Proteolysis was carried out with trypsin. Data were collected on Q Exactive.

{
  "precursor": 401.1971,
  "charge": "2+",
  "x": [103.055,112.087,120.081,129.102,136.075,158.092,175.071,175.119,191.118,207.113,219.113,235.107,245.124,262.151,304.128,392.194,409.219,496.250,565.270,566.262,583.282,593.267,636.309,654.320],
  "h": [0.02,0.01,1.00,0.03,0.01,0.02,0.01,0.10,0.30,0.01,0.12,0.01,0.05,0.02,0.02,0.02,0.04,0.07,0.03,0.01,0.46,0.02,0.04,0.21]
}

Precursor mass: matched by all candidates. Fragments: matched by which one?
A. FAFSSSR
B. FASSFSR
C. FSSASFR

B - FASSFSR.

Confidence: confident
Fragment ions:
y1: 175.119
y2: 262.151
y3: 409.219
y4: 496.250
y5: 583.282
y6: 654.320
b2: 219.113
y1-NH3: 158.092
y2-NH3: 245.124
y5-H2O: 565.270
y5-NH3: 566.262
y6-H2O: 636.309
a2: 191.118
prec-H2O^2: 392.194
internal-SS: 175.071
internal-SF-CO: 207.113
internal-SF: 235.107
imm(R-NH3): 112.087
imm(F): 120.081